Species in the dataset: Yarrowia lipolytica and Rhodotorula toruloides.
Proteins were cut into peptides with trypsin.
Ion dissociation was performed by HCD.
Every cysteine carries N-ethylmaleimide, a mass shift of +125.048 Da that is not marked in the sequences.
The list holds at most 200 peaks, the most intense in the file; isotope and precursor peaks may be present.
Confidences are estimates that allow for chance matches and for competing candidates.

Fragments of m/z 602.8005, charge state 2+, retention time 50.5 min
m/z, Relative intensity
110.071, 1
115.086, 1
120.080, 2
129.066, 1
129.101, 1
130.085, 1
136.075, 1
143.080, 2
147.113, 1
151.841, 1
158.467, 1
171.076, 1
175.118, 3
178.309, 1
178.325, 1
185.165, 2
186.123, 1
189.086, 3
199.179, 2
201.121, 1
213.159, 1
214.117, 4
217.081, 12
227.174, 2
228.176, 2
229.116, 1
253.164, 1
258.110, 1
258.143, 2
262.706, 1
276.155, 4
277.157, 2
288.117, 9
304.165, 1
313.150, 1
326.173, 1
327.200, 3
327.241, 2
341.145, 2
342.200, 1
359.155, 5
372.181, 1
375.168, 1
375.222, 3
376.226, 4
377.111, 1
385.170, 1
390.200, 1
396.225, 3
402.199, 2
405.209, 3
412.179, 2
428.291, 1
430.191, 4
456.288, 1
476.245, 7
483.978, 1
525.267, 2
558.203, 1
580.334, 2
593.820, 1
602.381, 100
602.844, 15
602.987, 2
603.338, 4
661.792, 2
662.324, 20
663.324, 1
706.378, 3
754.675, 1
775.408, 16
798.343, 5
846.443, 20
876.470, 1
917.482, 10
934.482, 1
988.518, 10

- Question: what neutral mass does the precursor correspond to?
  Computed: 1203.586 Da. Method: (m/z − 1.00728) × 2.

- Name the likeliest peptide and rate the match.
  TDAAALWATER (almost certain)

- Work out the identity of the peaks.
  115.086 int. AA-CO; 143.080 int. AA; 175.118 y1; 189.086 a2; 214.117 int. AAA; 217.081 b2; 258.110 int. DAA; 288.117 b3; 327.200 int. AAAL; 341.145 b4-H2O; 359.155 b4; 402.199 a5; 405.209 y3; 412.179 b5-H2O; 430.191 b5; 476.245 y4; 525.267 b6-H2O; 662.324 y5; 663.324 y5 iso1; 775.408 y6; 846.443 y7; 917.482 y8; 988.518 y9

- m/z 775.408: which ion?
  Assignment for m/z 775.408: y6, i.e. the last 6 residues (LWATER), charge 1+.

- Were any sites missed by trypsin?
  None.

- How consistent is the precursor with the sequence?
  With a calculated m/z of 602.8015, the error comes to -1.6 ppm.